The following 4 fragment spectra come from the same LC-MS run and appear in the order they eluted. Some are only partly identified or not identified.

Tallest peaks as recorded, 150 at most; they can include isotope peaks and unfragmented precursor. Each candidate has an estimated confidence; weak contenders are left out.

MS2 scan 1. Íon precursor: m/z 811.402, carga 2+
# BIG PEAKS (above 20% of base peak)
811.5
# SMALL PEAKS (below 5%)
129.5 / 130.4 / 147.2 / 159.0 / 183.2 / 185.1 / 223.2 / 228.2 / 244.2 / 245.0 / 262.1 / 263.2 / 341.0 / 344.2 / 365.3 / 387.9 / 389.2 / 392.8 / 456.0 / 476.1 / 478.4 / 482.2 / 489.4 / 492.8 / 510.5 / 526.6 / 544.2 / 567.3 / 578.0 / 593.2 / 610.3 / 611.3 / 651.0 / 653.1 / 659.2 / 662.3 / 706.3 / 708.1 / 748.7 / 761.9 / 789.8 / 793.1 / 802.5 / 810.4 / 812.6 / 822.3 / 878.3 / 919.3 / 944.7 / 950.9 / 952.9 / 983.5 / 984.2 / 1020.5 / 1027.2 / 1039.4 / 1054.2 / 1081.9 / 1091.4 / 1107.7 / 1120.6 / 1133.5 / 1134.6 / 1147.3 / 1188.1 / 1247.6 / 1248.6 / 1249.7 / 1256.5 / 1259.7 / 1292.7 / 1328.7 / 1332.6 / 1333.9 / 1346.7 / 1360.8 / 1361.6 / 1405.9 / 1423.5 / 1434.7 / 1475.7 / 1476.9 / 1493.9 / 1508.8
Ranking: {"[Acetyl]-RNTTFC[Carbamidomethyl]PTINLDK": "less likely"}
Precursor neutral mass: 1620.789 Da
Peak annotations:
  147.2 y1
  244.2 y2-H2O
  262.1 y2
  489.4 y4
  567.3 b9²⁺
  662.3 b5
  802.5 precursor-H2O²⁺
  822.3 b6
  919.3 b7
  1020.5 b8
  1133.5 b9
  1134.6 b9 iso1
  1247.6 b10
  1248.6 b10 iso1
  1332.6 a11
  1405.9 y12-H2O
  1475.7 b12

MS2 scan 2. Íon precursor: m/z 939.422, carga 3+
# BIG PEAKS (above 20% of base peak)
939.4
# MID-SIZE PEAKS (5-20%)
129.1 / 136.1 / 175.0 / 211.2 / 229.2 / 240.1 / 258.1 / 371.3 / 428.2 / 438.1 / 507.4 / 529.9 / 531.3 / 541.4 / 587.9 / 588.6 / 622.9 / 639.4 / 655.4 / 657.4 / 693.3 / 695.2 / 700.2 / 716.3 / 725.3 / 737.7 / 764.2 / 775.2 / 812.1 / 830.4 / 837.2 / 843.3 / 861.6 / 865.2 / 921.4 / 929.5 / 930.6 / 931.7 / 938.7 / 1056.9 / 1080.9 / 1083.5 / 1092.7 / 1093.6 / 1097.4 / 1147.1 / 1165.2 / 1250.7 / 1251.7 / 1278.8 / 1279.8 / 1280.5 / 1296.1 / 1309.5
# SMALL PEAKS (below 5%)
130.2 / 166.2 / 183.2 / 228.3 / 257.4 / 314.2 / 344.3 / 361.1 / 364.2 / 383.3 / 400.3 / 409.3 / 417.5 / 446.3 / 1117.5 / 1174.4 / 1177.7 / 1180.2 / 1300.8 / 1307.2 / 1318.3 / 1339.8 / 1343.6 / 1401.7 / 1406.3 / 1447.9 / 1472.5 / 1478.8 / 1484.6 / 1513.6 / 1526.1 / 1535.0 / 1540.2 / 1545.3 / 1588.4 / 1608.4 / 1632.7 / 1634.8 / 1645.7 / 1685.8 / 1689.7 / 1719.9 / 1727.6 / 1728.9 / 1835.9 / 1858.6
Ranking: {"EQPMDDENKDSFQSAYVELGGLGER with an M+2 precursor": "highly likely"}
Bonds covered: 12 of 24; Precursor neutral mass: 2815.244 Da (M+2 peak)
Peak annotations:
  136.1 immonium Y
  175.0 y1
  258.1 b2
  344.3 y3-NH3
  361.1 y3
  531.3 y5
  657.4 y18³⁺
  716.3 b6
  830.4 y8
  929.5 y9
  1092.7 y10
  1165.2 y21²⁺
  1250.7 y12
  1278.8 y23²⁺
  1634.8 b14-NH3
  1727.6 y16

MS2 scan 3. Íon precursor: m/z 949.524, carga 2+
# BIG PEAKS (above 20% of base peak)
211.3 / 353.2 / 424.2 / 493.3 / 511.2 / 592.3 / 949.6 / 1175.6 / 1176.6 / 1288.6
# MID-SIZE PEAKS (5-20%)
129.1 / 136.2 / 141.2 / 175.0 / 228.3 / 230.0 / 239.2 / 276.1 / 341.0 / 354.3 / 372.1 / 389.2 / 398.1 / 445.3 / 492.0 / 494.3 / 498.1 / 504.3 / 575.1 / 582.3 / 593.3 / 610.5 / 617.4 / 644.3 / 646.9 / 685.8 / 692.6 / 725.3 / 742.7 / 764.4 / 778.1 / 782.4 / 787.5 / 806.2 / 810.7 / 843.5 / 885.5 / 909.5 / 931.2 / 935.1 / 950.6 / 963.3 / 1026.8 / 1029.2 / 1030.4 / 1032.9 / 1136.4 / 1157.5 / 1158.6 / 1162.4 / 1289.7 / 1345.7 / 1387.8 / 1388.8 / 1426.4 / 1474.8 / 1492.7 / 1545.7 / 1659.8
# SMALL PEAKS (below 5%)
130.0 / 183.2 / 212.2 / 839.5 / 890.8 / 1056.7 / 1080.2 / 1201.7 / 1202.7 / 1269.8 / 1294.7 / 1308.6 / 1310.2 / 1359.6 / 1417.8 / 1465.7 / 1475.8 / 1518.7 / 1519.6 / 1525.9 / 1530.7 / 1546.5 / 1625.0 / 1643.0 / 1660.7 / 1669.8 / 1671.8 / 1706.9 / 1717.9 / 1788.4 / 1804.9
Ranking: {"[Delta:H(2)C(2)]-VLNASVIPEGQFIDNKK": "highly likely"}
Bonds covered: 10 of 16; Precursor neutral mass: 1897.033 Da
Peak annotations:
  129.1 y1-H2O
  211.3 a2
  239.2 b2
  353.2 b3
  354.3 b3 iso1
  389.2 y3
  424.2 b4
  493.3 b5-H2O
  504.3 y4
  511.2 b5
  582.3 a6
  592.3 b6-H2O
  610.5 b6
  617.4 y5
  685.8 y12-H2O²⁺ or y12-NH3²⁺
  764.4 y6
  1157.5 y10-H2O
  1175.6 y10
  1176.6 y10 iso1
  1288.6 y11
  1289.7 y11 iso1
  1387.8 y12
  1474.8 y13
  1475.8 y13 iso1
  1492.7 b14-NH3
  1659.8 y15
  1660.7 y15 iso1

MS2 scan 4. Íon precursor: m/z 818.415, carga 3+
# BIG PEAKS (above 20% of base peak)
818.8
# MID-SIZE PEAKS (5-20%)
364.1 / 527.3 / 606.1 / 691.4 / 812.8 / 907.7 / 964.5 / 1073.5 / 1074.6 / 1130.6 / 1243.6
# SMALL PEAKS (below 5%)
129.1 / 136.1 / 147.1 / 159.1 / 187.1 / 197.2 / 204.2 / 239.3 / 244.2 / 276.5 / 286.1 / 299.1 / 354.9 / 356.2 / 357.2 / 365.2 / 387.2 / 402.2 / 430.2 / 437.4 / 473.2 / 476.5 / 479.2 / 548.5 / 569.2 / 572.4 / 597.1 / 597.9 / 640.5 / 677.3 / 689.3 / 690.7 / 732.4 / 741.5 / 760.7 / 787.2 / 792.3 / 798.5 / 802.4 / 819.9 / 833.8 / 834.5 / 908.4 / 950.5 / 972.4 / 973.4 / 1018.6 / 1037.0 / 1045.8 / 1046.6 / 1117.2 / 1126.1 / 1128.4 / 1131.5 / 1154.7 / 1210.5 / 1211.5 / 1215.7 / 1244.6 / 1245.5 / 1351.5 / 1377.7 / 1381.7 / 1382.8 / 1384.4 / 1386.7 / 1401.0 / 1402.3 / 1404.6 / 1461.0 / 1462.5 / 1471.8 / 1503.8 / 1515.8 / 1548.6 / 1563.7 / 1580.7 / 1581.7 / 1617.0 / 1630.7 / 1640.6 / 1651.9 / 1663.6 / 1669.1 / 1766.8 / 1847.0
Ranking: no peptide assigned
Precursor neutral mass: 2452.223 Da

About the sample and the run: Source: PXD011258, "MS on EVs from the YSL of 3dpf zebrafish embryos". Source species: Danio rerio. Cleaved with trypsin. Instrument: LTQ Orbitrap, HCD. Expect fragment mass errors of up to 0.5 m/z.